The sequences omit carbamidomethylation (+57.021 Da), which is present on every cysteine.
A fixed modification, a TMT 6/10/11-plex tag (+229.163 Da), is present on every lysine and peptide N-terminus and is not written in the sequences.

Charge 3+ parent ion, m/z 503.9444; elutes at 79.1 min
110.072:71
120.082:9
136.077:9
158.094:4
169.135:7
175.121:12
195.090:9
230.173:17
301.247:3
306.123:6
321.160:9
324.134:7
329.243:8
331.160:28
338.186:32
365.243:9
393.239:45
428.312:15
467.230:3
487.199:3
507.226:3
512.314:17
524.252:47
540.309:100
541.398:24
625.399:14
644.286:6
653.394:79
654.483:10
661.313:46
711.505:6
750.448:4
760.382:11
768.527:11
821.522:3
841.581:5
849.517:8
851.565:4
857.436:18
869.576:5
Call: YFIPVHGEYR
Estimated probability: 0.99
Elemental formula: C70[13C]4H105N16[15N]O17; Error: +8.9 ppm; Intensity explained: 86%; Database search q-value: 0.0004; Source protein: Ribonuclease J (rnj, B8FQY7); Protein positions: 383-392; Species: Desulfitobacterium hafniense; Termini: one end was not made by the enzyme
Identified fragments: y1 (175.121) | y2 (338.186) | y3 (467.230) | y4 (524.252) | y5 (661.313) | y5^2+ (331.160) | y6 (760.382) | y7 (857.436) | b1 (393.239) | b2 (540.309) | b3 (653.394) | b4 (750.448) | b5 (849.517) | y1-NH3 (158.094) | y2-NH3 (321.160) | y4-NH3 (507.226) | y5-NH3 (644.286) | a1 (365.243) | a2 (512.314) | a3 (625.399) | a5 (821.522) | HG internal (195.090) | HGE-H2O internal (306.123) | HGE internal (324.134) | HGEY internal (487.199) | H immonium (110.072) | F immonium (120.082) | Y immonium (136.077) | cleaved tag (230.173)

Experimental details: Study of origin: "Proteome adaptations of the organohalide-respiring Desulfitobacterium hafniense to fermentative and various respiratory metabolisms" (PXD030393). In terms of species, the sample is from Desulfitobacterium hafniense DCB-2. Experimental condition: strain: DCB-2; material: cells; extract: OFF-Gel peptide fraction; fraction: 09. Protease for the digest: trypsin. The peptide ions were fragmented by HCD; the mass spectrometer was Orbitrap Fusion Lumos.